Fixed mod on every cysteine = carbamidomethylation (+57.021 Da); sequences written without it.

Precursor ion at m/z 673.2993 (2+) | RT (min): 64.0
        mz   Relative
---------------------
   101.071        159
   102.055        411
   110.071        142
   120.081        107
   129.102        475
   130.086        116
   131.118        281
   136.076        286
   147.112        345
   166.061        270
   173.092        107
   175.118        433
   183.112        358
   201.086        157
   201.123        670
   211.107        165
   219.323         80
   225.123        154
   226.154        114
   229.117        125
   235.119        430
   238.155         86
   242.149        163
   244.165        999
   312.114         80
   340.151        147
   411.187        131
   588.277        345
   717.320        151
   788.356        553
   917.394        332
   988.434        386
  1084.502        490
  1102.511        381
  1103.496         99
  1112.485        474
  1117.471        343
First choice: EVEAEAESYYR (prob. 0.99)
Calculated monoisotopic mass: 1344.5834 Da
Error: +0.5 ppm
Matched intensity: 45%
Bonds covered: 7 of 10
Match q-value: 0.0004
Precursor neutral mass: 1344.584 Da
Order taken from the database: E1-V2, S8-Y10
Peak identities: 175.118 (y1) | 588.277 (y4) | 717.320 (y5) | 788.356 (y6) | 917.394 (y7) | 988.434 (y8) | 1117.471 (y9) | 229.117 (b2) | 211.107 (b2-18) | 340.151 (b3-18) | 411.187 (b4-18) | 102.055 (a1) | 201.123 (a2) | 173.092 (int(EA-28)) | 201.086 (int(EA)) | 136.076 (immonium Y)

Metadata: Sampled organism(s): Mus musculus. Experimental condition: material: whole brain lysate immunoprecipitate; treatment: anti-Gαo IP, GTPγS; dose: 100 µM nucleotide; extract: gel plug in-gel tryptic digest. Protease for the digest: trypsin. Instrument used: Q Exactive Plus.